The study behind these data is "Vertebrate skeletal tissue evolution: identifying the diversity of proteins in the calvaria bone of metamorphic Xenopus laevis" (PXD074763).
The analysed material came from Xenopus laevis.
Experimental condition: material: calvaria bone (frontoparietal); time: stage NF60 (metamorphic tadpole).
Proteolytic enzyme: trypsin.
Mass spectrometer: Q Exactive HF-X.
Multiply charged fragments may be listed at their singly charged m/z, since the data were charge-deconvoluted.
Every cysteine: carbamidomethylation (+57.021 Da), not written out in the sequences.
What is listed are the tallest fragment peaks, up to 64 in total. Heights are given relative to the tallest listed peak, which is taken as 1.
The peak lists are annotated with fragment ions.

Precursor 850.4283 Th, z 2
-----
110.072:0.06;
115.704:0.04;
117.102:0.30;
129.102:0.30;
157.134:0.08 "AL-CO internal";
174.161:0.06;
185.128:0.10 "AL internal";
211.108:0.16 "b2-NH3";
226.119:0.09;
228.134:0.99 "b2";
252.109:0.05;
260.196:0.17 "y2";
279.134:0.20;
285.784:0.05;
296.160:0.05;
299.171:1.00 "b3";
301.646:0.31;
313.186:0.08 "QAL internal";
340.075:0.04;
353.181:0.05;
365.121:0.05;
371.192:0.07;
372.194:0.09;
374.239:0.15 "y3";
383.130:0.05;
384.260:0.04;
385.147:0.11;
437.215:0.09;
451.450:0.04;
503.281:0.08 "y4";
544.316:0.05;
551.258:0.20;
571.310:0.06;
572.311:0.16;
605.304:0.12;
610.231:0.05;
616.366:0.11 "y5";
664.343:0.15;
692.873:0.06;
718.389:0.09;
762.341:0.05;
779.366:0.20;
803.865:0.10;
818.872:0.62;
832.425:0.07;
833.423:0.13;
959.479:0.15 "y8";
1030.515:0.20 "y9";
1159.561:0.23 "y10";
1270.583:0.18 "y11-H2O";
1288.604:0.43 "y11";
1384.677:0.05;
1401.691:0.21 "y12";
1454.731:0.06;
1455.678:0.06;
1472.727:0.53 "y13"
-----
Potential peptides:
1. VQALEEANNDLENKI (confident)
Mass error: -0.2 ppm
Explained intensity: 52%
Bond coverage: 10 of 14
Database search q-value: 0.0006
Source protein: Keratin, type I cytoskeletal 9 (KRT9, P35527)
Species: Homo sapiens
Peptide ends: one end was not made by the enzyme
Stretches of unproven order: V1-Q2, N8-D10, K14-I15